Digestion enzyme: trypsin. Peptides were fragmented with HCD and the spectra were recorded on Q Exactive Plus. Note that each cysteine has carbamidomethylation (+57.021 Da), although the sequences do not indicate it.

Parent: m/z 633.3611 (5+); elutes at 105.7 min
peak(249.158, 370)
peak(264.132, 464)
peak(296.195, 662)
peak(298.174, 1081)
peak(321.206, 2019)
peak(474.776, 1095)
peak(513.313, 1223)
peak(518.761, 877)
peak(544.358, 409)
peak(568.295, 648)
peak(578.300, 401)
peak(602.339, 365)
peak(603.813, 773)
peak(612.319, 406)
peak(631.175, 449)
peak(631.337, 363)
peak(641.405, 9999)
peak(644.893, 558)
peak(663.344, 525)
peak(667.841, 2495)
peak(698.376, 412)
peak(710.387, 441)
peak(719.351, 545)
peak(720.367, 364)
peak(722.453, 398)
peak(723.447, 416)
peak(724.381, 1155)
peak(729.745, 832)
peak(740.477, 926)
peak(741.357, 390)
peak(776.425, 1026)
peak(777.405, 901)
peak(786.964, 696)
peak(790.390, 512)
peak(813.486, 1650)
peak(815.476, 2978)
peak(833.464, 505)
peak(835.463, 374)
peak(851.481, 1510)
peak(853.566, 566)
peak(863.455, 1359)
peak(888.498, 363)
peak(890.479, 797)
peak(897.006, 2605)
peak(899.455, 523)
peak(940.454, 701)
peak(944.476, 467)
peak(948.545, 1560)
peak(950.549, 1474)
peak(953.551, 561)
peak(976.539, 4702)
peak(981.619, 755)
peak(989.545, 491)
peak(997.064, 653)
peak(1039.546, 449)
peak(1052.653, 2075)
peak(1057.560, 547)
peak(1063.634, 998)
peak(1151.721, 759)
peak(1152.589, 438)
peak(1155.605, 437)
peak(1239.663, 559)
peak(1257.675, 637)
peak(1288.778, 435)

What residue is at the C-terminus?
Lysine, i.e. K.

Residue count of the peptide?
The peptide is 29 residues long.

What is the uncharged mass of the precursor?
By the relation M = (m/z − 1.00728) × 5, M is 3161.769 Da.

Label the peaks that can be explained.
  544.358 y4
  641.405 y5 +P
  321.206 y5(2+)
  740.477 y6 +V
  853.566 y7 +L
  981.619 y8 +Q
  1052.653 y9 +A
  1151.721 y10 +V
  1288.778 y11 +H
  644.893 y11(2+)
  786.964 y15(2+)
  815.476 y16(2+) +G
  897.006 y17(2+) +Y
  953.551 y18(2+) +I
  997.064 y19(2+) +S
  729.745 y21(3+) +PP
  813.486 b7
  976.539 b8 +Y
  1257.675 b11 +PPS
  1155.605 b22(2+)
  723.447 y6-NH3
  888.498 y17-NH3(2+)
  296.195 b3-H2O
  1239.663 b11-H2O
  948.545 a8
  298.174 int. PSI

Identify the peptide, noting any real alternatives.
  LSLLTREYPPSIYGGAGVHVAQLVPQLRK (prob. 99%)